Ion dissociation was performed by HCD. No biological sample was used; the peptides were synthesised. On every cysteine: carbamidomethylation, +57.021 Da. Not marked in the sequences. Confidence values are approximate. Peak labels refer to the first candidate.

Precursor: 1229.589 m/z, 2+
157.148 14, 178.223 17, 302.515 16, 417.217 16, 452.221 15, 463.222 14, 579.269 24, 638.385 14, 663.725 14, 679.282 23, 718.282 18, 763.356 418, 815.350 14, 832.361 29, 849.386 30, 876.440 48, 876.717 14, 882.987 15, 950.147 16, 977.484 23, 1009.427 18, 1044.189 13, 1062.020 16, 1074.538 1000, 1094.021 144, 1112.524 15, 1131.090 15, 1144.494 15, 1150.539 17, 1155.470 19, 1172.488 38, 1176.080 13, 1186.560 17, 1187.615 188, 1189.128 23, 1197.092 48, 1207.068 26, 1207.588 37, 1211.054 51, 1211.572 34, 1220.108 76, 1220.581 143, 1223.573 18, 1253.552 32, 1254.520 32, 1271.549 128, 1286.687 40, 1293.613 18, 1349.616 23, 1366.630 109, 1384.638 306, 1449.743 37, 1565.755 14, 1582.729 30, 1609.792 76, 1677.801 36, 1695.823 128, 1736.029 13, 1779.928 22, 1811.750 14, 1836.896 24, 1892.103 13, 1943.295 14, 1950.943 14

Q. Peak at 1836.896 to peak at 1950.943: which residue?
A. Gap of 114.047 observed, consistent with residue mass 114.043 for asparagine (N).

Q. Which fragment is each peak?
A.
- y4+, 579.269
- y6+ +PS, 763.356
- y7+ +I, 876.440
- y8+ +T, 977.484
- y9+ +P, 1074.538
- y10+ +I, 1187.615
- y11+ +V, 1286.687
- y12+ +Y, 1449.743
- y13+ +C, 1609.792
- y15+ +GL, 1779.928
- y16+ +G, 1836.896
- y17+ +N, 1950.943
- y19++ +CL, 1112.524
- b6+, 679.282
- b8+ +GL, 849.386
- b9+ +C, 1009.427
- b10+ +Y, 1172.488
- b11+ +V, 1271.549
- b12+ +I, 1384.638
- b14+ +PT, 1582.729
- b15+ +I, 1695.823
- b8-NH3+, 832.361
- b10-NH3+, 1155.470
- b11-H2O+, 1253.552
- b11-NH3+, 1254.520
- b12-H2O+, 1366.630
- b15-H2O+, 1677.801
- a10+, 1144.494
- parent-H2O++, 1220.581

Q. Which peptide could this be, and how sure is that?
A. SFCLNGGLCYVIPTIPSPFCR
Estimated confidence: near certain

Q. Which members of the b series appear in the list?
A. b6, b8, b9, b10, b11, b12, b14 and b15.

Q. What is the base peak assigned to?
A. That's y9+ at m/z 1074.538, in other words the last 9 residues (PTIPSPFCR), charge 1+.

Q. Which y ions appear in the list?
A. y4, y6, y7, y8, y9, y10, y11, y12, y13, y15, y16, y17 and y19.